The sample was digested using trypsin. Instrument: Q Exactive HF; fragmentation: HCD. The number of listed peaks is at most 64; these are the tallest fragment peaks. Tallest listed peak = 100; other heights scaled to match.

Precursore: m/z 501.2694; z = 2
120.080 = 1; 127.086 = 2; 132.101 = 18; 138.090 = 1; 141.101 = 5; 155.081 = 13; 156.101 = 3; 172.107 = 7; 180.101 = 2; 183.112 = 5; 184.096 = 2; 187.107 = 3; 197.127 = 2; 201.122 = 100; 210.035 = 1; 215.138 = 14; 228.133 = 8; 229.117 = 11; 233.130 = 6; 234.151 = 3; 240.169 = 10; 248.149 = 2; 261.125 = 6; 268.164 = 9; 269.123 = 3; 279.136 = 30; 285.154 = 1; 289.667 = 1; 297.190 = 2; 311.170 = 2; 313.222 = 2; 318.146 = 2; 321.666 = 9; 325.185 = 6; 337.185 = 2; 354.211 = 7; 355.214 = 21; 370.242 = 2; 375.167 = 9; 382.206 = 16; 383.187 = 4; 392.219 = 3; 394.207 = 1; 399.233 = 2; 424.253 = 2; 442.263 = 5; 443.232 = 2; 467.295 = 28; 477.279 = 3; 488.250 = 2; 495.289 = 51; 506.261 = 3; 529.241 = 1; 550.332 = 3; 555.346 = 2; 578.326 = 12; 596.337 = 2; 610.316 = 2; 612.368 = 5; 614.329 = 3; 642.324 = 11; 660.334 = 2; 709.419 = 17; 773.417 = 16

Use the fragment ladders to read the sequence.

For precursor m/z 501.2694 and charge 2+: neutral mass 1000.524 Da.

y-ion series, C-terminus onward, starting at 19.018 (water plus a proton):
y1 132.101: +113.083 = L/I
y2 279.136: +147.035 = M(+15.99)
y3 392.219: +113.083 = L/I
y(n) 506.261: +114.042 = perhaps N, or G + G
y(n) 773.417: +267.156 = an open gap
Step from the last y ion to MH+: 228.11 = a mass that would fit D + L/I, or E + V

b series, reading in from the N-terminus, initial value a proton (1.007):
b2 229.117: +228.110 = a mass that would fit D + L/I, or E + V, or M + P
b4 383.187: +154.070 = a mass that would fit G + P
b(n) 610.316: +227.129 = a mass that would fit A + R, or L/I + N, or Q + V
MH+ minus water minus the last b ion: 373.20 = an open gap

From b 383.187, y 506.261 and the neutral mass: 113.09 = L/I

What the steps support is <gap 228.110><gap 154.070>L<gap 114.042>LM(+15.99)L; they leave the rest open. L is written for L/I.

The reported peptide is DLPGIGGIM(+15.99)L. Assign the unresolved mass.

228.110 Da is DL, whose residues add up to 228.111.
154.070 Da is PG, whose residues add up to 154.074.
114.042 Da is GG, whose residues add up to 114.043.
The peptide's calculated mass is 1000.526 Da.

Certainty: confident, 99%
What each peak is:
132.101 y(1)+
279.136 y(2)+
392.219 y(3)+
506.261 y(5)+
773.417 y(8)+
229.117 b(2)+
383.187 b(4)+
610.316 b(7)+
215.138 y(2)-CH4SO+
261.125 y(2)-H2O+
442.263 y(5)-CH4SO+
555.346 y(6)-CH4SO+
612.368 y(7)-CH4SO+
709.419 y(8)-CH4SO+
201.122 a(2)+
228.133 GIG internal
268.164 LPG internal
285.154 GIGG internal
318.146 GIM(+15.99) internal
325.185 PGIG internal
375.167 GGIM(+15.99) internal
382.206 PGIGG internal
495.289 PGIGGI internal